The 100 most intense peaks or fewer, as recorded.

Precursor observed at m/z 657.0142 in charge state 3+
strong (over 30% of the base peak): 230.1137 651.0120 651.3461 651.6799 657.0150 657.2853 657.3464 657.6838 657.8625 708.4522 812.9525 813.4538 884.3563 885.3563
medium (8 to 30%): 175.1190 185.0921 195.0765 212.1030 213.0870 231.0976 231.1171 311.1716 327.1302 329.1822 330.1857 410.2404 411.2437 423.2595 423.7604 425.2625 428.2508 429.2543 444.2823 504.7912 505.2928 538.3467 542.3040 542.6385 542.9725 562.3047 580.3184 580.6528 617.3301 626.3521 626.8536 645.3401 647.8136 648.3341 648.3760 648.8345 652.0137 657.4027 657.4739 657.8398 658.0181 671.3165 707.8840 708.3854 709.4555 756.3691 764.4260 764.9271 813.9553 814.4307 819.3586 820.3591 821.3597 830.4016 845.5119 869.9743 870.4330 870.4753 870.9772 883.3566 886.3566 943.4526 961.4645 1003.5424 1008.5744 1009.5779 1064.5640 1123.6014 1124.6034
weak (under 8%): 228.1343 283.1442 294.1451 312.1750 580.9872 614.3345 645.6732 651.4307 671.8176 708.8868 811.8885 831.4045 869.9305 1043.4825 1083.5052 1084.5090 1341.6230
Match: ETNPLYKDYHGLIHIR [0.99]
Formula: C90H137N25O25; Calculated monoisotopic mass: 1968.0217 Da; Precursor error: -0.5 ppm; Share of listed intensity explained: 60%; Bond coverage: 13 of 15; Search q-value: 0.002; From protein: Elongator complex protein 4 (ELP4, Q96EB1); Precursor neutral mass: 1968.021 Da
Annotated peaks:
ion	m/z
y1	175.1190
b2-H2O	213.0870
b2	231.0976
b3-H2O	327.1302
y7++	423.2595
y7++ 13C	423.7604
y3	425.2625
y8++	504.7912
y8++ 13C	505.2928
y4	538.3467
y13+++	542.3040
y13+++ 13C	542.6385
y13+++ 13C2	542.9725
y9++	562.3047
y14+++	580.3184
y14+++ 13C	580.6528
y14+++ 13C2	580.9872
PLYKD internal	617.3301
y10++	626.3521
y10++ 13C	626.8536
precursor-H2O+++	651.0120
precursor-H2O+++ 13C	651.3461
y5	651.4307
precursor-H2O+++ 13C2	651.6799
precursor-H2O+++ 13C3	652.0137
precursor+++	657.0150
precursor+++ 13C	657.3464
precursor+++ 13C2	657.6838
precursor+++ 13C3	658.0181
y11++	707.8840
y11++ 13C	708.3854
y6	708.4522
y11++ 13C2	708.8868
y6 13C	709.4555
y12++	764.4260
y12++ 13C	764.9271
y13++	812.9525
y13++ 13C	813.4538
y13++ 13C2	813.9553
y7	845.5119
y14++	869.9743
y14++ 13C	870.4753
y14++ 13C2	870.9772
b8-H2O	943.4526
b8	961.4645
y8	1008.5744
y8 13C	1009.5779
y9	1123.6014
y9 13C	1124.6034

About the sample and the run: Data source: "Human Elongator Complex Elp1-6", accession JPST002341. Sample origin: Homo sapiens. Sample conditions: material: purified recombinant Elongator complex ELP1-6 (expressed in insect cells); treatment: sulfo-SDA photo-crosslinking; extract: tryptic peptides of crosslinked complex gel band; fraction: size exclusion fraction 12. Protein cleavage by trypsin. Spectra were acquired on Orbitrap Fusion Lumos.